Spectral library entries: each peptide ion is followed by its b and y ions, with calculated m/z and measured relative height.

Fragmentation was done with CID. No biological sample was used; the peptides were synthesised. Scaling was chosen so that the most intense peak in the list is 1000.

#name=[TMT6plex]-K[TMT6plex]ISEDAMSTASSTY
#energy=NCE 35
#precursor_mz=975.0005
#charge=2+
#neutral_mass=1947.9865
370.1609 ... 21 = y3, 528.2300 ... 10 = y5
587.4281 ... 125 = b1, 617.3493 ... 240 = b7++
629.2777 ... 31 = y6, 660.8653 ... 312 = b8++
700.5121 ... 83 = b2, 711.3892 ... 240 = b9++
716.3098 ... 31 = y7, 746.9077 ... 479 = b10++
787.5442 ... 42 = b3, 790.4237 ... 1000 = b11++
833.9398 ... 156 = b12++, 847.3502 ... 21 = y8
884.4636 ... 323 = b13++, 916.5868 ... 125 = b4
918.3873 ... 62 = y9, 1031.6138 ... 552 = b5
1033.4143 ... 10 = y10, 1102.6509 ... 156 = b6
1233.6913 ... 375 = b7, 1320.7234 ... 146 = b8
1362.5730 ... 10 = y13, 1421.7710 ... 83 = b9
1492.8081 ... 104 = b10, 1579.8402 ... 52 = b11
1666.8722 ... 21 = b12
END

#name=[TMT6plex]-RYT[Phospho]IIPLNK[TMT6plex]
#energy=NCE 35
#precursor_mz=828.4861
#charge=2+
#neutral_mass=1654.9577
376.2757 ... 90 = y1, 386.2713 ... 60 = b1
490.3187 ... 50 = y2, 549.3347 ... 30 = b2
603.4027 ... 20 = y3, 635.8541 ... 10 = y8++
640.8519 ... 120 = b8++, 700.4555 ... 1000 = y4
730.3486 ... 220 = b3, 813.5396 ... 410 = y5
843.4327 ... 40 = b4, 926.6236 ... 480 = y6
956.5168 ... 570 = b5, 1107.6376 ... 30 = y7
1166.6536 ... 20 = b7, 1270.7009 ... 20 = y8
1280.6965 ... 40 = b8
END

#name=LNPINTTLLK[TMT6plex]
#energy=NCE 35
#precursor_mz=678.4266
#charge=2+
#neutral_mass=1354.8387
228.1343 ... 10 = b2, 325.1870 ... 40 = b3
376.2757 ... 320 = y1, 402.7733 ... 10 = y5++
438.2711 ... 20 = b4, 489.3598 ... 290 = y2
552.3140 ... 30 = b5, 564.8631 ... 1000 = y8++
602.4438 ... 150 = y3, 621.8846 ... 50 = y9++
653.3617 ... 50 = b6, 703.4915 ... 80 = y4
754.4094 ... 50 = b7, 804.5392 ... 70 = y5
867.4935 ... 100 = b8, 918.5822 ... 90 = y6
980.5775 ... 110 = b9, 1031.6663 ... 10 = y7
1128.7190 ... 60 = y8
END

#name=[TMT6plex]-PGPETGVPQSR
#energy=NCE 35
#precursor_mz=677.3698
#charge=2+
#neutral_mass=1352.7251
262.1510 ... 20 = y2, 327.2230 ... 10 = b1
372.7036 ... 10 = y7++, 384.2444 ... 160 = b2
481.2972 ... 20 = b3, 485.7513 ... 20 = y9++
487.2623 ... 300 = y4, 586.3307 ... 30 = y5
610.3398 ... 320 = b4, 643.3522 ... 110 = y6
711.3875 ... 80 = b5, 744.3999 ... 420 = y7
768.4089 ... 250 = b6, 867.4774 ... 1000 = b7
873.4424 ... 40 = y8, 970.4952 ... 330 = y9
1027.5167 ... 220 = y10, 1092.5887 ... 80 = b9
1179.6207 ... 160 = b10
END

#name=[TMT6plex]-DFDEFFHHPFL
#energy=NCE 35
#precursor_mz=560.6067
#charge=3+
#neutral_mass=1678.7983
279.1703 ... 50 = y2, 325.6741 ... 10 = y5++
345.1971 ... 20 = b1, 376.2231 ... 180 = y3
399.2083 ... 60 = y6++, 472.7425 ... 90 = y7++
492.2656 ... 10 = b2, 513.2820 ... 30 = y4
537.2638 ... 250 = y8++, 584.2690 ... 210 = b7++
607.2925 ... 280 = b3, 650.3409 ... 80 = y5
652.7985 ... 1000 = b8++, 668.3115 ... 30 = y10++
701.3249 ... 100 = b9++, 736.3351 ... 190 = b4
774.8591 ... 240 = b10++, 797.4093 ... 50 = y6
883.4035 ... 130 = b5, 944.4777 ... 30 = y7
1030.4719 ... 60 = b6, 1167.5309 ... 80 = b7
END

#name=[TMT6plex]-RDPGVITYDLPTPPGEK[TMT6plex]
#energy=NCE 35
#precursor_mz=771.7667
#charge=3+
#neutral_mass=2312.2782
330.1999 ... 40 = y4++, 376.2757 ... 50 = y1
377.7241 ... 20 = b5++, 378.7263 ... 380 = y5++
477.7765 ... 70 = y7++, 484.7899 ... 20 = b7++
501.2982 ... 100 = b2, 505.3183 ... 10 = y2
534.3185 ... 20 = y8++, 562.3398 ... 70 = y3
566.3217 ... 40 = b8++, 598.3510 ... 30 = b3
623.8351 ... 1000 = b9++, 655.3725 ... 30 = b4
659.3926 ... 120 = y4, 673.3637 ... 10 = y10++
680.3771 ... 380 = b10++, 728.9035 ... 60 = b11++
754.4409 ... 40 = b5, 756.4453 ... 280 = y5
779.4274 ... 10 = b12++, 827.9537 ... 20 = b13++
857.4930 ... 40 = y6, 858.4745 ... 20 = y14++
867.5250 ... 30 = b6, 907.0009 ... 100 = y15++
954.5458 ... 270 = y7, 968.5726 ... 20 = b7
969.5121 ... 30 = b16++, 1067.6299 ... 180 = y8
1182.6567 ... 20 = y9, 1246.6630 ... 40 = b9
1359.7469 ... 110 = b10, 1557.8474 ... 50 = b12
1559.8518 ... 10 = y12
END

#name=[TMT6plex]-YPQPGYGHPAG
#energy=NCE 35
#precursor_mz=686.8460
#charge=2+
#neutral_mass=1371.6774
244.1292 ... 160 = y3, 301.1401 ... 30 = y6++
378.1772 ... 10 = y8++, 381.1881 ... 10 = y4
393.2336 ... 160 = b1, 438.2096 ... 30 = y5
442.2065 ... 40 = y9++, 490.2863 ... 30 = b2
490.7329 ... 30 = y10++, 565.2850 ... 1000 = b8++
601.2729 ... 50 = y6, 613.8114 ... 160 = b9++
618.3448 ... 300 = b3, 649.3300 ... 710 = b10++
658.2944 ... 80 = y7, 715.3976 ... 20 = b4
755.3471 ... 130 = y8, 772.4191 ... 70 = b5
883.4057 ... 10 = y9, 935.4824 ... 180 = b6
980.4584 ... 190 = y10, 992.5039 ... 270 = b7
1129.5629 ... 390 = b8
END